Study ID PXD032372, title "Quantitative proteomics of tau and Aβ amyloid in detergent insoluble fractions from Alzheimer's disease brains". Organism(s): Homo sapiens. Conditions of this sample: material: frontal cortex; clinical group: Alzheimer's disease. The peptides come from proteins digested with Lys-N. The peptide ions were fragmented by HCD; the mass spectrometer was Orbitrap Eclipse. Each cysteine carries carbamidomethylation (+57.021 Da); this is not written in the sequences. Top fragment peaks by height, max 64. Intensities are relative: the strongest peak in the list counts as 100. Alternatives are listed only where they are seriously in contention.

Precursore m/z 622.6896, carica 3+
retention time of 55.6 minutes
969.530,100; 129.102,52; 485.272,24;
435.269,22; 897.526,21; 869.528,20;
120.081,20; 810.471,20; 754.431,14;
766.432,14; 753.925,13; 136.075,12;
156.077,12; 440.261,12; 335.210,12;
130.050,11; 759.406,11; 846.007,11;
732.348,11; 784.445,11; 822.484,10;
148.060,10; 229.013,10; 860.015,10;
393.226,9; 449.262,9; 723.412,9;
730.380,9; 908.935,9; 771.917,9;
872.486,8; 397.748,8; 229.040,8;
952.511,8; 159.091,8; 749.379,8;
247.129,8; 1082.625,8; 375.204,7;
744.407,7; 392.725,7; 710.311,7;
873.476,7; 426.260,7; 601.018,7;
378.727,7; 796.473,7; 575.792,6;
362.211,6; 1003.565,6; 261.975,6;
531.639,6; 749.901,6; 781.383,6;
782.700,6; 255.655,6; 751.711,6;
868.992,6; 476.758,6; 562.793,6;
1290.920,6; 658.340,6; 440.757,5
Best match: KRQGNLSLPLNRELVE 0.90
Calculated mass: 1865.0483 Da
Matched intensity: 48%
Bond coverage: 7 of 15
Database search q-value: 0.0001
Protein match: NAD kinase 2, mitochondrial (NADK2, Q4G0N4)
Position in protein: 339-354
Measured neutral mass: 1865.047 Da
Interpreted peaks:
  969.530 y8
  485.272 y8 2+
  897.526 b8
  869.528 a8
  810.471 b14 2+
  754.431 b13 2+ iso1
  766.432 b7-H2O
  753.925 b13 2+
  440.261 b8-H2O 2+
  130.050 y1-H2O
  759.406 y6
  784.445 b7
  148.060 y1
  860.015 b15 2+
  449.262 b8 2+
  723.412 internal PLNREL
  872.486 y7
  952.511 y8-NH3
  247.129 y2
  1082.625 y9
  392.725 b7 2+
  476.758 y8-NH3 2+
  440.757 b8-NH3 2+